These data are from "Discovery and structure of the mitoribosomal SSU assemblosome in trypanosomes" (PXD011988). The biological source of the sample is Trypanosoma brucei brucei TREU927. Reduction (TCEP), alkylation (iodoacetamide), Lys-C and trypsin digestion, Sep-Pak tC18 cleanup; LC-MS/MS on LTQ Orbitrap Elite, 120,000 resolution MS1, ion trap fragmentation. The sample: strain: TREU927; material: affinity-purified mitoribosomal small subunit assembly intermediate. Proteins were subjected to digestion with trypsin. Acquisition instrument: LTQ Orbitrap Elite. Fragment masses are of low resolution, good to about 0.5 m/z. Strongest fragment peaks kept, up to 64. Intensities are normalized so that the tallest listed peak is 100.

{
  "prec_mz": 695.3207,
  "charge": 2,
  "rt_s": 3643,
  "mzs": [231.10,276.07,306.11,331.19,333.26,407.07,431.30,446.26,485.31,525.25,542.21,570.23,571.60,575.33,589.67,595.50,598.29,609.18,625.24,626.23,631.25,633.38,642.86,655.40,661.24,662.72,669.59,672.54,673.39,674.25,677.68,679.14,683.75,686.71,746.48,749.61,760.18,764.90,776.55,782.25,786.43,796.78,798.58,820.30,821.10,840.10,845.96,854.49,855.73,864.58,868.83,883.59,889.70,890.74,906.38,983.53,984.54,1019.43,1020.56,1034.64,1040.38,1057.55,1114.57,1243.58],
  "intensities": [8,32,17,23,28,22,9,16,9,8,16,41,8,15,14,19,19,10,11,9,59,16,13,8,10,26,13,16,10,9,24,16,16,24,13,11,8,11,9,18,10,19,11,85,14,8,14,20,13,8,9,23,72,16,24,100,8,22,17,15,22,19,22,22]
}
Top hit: GAFMYMNELWK (prob. 99%)
PTMs: none
Precursor mass error: +0.8 ppm
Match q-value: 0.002
Species: Trypanosoma brucei
Precursor neutral mass: 1388.627 Da
Peaks accounted for:
- 333.26: y2
- 446.26: y3
- 575.33: y4
- 820.30: y6
- 983.53: y7
- 1114.57: y8
- 631.25: y9(2+)
- 276.07: b3
- 407.07: b4
- 570.23: b5
- 1057.55: b9
- 1243.58: b10
- 1040.38: b9-NH3
- 984.54: y7 iso1